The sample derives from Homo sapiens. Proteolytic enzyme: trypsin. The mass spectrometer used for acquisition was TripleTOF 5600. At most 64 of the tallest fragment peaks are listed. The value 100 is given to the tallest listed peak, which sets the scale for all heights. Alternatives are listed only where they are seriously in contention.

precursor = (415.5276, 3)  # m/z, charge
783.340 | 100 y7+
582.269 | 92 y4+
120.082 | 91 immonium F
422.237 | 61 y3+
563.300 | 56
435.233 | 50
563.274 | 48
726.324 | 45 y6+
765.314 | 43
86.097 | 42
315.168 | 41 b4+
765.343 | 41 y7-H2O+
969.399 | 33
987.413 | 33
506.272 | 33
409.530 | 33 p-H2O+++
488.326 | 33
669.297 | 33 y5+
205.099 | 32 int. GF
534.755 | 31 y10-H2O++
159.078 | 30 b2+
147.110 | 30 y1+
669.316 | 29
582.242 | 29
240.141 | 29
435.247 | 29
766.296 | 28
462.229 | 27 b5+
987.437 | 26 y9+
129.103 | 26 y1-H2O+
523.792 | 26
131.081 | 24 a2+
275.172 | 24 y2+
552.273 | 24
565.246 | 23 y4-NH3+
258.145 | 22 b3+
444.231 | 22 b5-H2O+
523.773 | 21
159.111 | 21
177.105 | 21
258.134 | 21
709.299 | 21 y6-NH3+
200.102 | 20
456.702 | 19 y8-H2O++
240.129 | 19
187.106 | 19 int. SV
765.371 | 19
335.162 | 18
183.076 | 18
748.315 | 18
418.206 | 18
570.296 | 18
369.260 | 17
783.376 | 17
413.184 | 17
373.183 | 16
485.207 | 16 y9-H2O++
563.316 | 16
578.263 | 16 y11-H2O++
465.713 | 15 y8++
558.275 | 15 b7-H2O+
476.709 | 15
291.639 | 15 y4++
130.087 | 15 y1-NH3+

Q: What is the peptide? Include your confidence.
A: ASVGFGGSC[+57.0215]FQK (near certain, 99%)

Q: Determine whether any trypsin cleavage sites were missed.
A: Missed cleavages: none.

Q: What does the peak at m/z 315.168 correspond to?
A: That peak, m/z 315.168, is b4+: the first 4 residues (ASVG), charge 1+.

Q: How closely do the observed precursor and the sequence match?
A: Compared with the calculated m/z (415.5291), the error amounts to -3.7 ppm.

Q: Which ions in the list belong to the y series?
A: y1, y2, y3, y4, y5, y6, y7, y8 and y9.